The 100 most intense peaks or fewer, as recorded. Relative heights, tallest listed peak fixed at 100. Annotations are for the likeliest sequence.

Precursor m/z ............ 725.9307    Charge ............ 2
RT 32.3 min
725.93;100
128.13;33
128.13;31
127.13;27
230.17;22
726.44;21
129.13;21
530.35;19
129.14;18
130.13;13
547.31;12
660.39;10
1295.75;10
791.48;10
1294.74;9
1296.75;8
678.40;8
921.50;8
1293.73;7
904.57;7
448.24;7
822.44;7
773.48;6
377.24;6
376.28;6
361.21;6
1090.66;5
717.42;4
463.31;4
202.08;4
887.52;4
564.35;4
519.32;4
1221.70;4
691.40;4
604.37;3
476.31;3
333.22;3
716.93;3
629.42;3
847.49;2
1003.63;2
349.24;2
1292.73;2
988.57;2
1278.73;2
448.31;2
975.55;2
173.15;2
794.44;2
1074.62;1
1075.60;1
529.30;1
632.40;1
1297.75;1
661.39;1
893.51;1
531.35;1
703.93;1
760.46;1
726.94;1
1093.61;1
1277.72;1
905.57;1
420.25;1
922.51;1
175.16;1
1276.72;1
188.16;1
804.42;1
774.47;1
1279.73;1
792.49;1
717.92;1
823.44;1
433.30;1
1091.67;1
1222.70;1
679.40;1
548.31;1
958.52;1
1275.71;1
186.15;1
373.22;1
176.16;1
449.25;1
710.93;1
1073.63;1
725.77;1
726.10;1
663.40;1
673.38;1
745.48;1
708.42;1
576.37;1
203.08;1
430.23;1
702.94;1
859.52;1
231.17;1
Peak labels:
- y1, 376.28
- y2, 433.30
- y3, 530.35
- y4, 629.42
- y5, 760.46
- y6, 847.49
- y7, 975.55
- y8, 1074.62
- b1, 377.24
- b2, 476.31
- b3, 604.37
- b4, 691.40
- b5, 822.44
- b6, 921.50
- y7-NH3, 958.52
- y8-NH3++, 529.30
- b4-H2O, 673.38
- b5-H2O, 804.42
- a1, 349.24
- a2, 448.31
- a3, 576.37
- a4, 663.40
- a5, 794.44
- a6, 893.51
- whole tag, 230.17
- tag reporter, 127.13
- tag reporter, 128.13
- tag reporter, 128.13
- tag reporter, 129.13
- tag reporter, 129.14
- tag reporter, 130.13
- whole tag M+1, 231.17
- y3 M+1, 531.35
- b5 M+1, 823.44
- b6 M+1, 922.51
Proposed peptide: [TMT6plex]-FVQSMVPGK[TMT6plex] (99%)
Modifications: a TMT 6/10/11-plex tag on the N-terminus and a TMT 6/10/11-plex tag on K9
Monoisotopic mass: 1449.8420 Da
Precursor mass error: +3.4 ppm
Measured neutral mass: 1449.847 Da
Residues whose order the peaks leave open: none

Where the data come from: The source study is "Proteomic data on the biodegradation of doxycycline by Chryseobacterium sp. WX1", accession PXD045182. Sample organism: Chryseobacterium sp. P567. Experimental condition: strain: WX1; material: cells; time: 24 h; medium: doxycycline degradation medium. enzyme=trypsin. Fragmentation: HCD; instrument: Orbitrap Exploris 480.